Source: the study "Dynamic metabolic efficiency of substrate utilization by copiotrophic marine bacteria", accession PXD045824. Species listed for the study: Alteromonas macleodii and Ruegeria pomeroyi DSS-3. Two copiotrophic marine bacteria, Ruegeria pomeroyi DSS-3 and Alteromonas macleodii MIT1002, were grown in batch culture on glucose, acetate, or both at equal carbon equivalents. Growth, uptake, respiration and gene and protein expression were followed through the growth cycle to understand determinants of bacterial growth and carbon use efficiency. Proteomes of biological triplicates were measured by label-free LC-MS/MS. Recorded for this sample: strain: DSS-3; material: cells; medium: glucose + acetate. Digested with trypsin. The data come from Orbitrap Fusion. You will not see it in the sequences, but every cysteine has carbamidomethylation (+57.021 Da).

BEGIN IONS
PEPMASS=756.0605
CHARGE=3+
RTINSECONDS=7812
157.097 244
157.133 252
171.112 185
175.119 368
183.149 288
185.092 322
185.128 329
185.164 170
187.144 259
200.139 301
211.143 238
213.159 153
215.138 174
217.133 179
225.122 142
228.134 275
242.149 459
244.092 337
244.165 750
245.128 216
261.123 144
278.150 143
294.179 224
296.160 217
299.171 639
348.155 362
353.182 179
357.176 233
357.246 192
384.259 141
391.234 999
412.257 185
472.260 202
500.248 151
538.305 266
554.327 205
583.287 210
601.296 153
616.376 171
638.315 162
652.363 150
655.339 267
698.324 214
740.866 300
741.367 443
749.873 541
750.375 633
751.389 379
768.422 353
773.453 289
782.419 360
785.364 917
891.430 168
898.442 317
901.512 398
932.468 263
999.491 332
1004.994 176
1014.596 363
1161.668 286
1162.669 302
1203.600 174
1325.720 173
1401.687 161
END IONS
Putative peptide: LANLDQLPPTGFTISCFPFK
Confidence: 99%
Could also be: -
Chemical formula: C106H160N24O29S
Calculated mass: 2265.1504 Da
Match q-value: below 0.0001
Organism: Ruegeria pomeroyi
Measured neutral mass: 2265.160 Da
Identified fragments:
- 157.133: a(2)
- 183.149: int. LP-CO
- 185.128: b(2)
- 187.144: int. TI-CO
- 200.139: int. NL-CO
- 211.143: int. LP
- 215.138: int. TI
- 217.133: int. FP-CO
- 228.134: int. NL
- 242.149: int. QL
- 244.092: int. DQ
- 245.128: int. FP
- 278.150: int. PPT-H2O
- 294.179: y(2)
- 296.160: int. PPT
- 299.171: b(3)
- 353.182: int. PPTG
- 357.176: int. LDQ
- 384.259: a(4)
- 391.234: y(3)
- 412.257: b(4)
- 500.248: y(8)(2+)
- 538.305: y(4)
- 601.296: int. PPTGFT
- 638.315: b(6)-NH3
- 655.339: b(6)
- 698.324: y(5)
- 740.866: y(13)-H2O(2+)
- 741.367: y(13)-NH3(2+)
- 749.873: y(13)(2+)
- 750.375: precursor-NH3(3+)
- 751.389: b(7)-NH3
- 768.422: b(7)
- 785.364: y(6)
- 898.442: y(7)
- 999.491: y(8)
- 1203.600: y(10)
- 1401.687: y(12)